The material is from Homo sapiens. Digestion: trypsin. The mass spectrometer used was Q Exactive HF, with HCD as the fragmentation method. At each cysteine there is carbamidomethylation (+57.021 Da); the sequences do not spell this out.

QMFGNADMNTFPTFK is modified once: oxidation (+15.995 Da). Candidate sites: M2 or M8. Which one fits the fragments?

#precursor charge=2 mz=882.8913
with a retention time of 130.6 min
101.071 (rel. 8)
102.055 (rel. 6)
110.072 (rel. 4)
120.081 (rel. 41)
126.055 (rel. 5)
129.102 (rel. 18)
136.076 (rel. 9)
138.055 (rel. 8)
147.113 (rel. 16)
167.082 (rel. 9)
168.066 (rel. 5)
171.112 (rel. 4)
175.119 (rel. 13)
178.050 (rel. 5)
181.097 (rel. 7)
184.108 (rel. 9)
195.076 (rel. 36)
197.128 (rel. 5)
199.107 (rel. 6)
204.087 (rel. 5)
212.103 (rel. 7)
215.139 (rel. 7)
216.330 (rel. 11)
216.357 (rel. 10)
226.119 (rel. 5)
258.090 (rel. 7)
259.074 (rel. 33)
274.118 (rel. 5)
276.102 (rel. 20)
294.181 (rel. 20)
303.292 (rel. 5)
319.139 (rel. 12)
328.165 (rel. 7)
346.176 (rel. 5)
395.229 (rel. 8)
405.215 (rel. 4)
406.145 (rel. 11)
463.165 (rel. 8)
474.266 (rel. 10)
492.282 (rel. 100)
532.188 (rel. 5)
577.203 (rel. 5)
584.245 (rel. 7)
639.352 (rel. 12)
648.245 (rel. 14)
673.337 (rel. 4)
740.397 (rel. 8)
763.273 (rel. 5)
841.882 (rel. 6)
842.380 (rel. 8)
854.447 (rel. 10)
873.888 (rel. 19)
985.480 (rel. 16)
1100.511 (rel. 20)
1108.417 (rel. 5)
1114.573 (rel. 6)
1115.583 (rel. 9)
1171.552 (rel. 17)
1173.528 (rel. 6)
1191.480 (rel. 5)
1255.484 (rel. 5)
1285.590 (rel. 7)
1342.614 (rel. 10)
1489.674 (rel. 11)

The position is M2, as in QM[Oxidation]FGNADMNTFPTFK. Checked against b2 at 276.102, y9 at 1100.511 and y10 at 1171.552: M2 fits, no fit for M8.

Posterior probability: 99%
Assignments:
y4 492.28
F immonium 120.08
b2-NH3 259.07
y2 294.18
y9 1100.51
b2 276.10
p-H2O 2+ 873.89
y1-H2O 129.10
y10 1171.55
y1 147.11
y8 985.48
b6-NH3 648.25
y5 639.35
internal-FGN 319.14
y13 1489.67
b3-NH3 406.15
y7 854.45
y12 1342.61
a1 101.07
b4-NH3 463.17
y6 740.40
y3 395.23
b2-H2O 258.09
internal-TFP-H2O 328.17
b2-CH4SO 212.10
internal-PT-H2O 181.10
y11 1285.59
internal-PT 199.11
b11-H2O 1255.48
b5-NH3 577.20
internal-TFP 346.18
b10-H2O 1108.42
b7-NH3 763.27
internal-PT-CO 171.11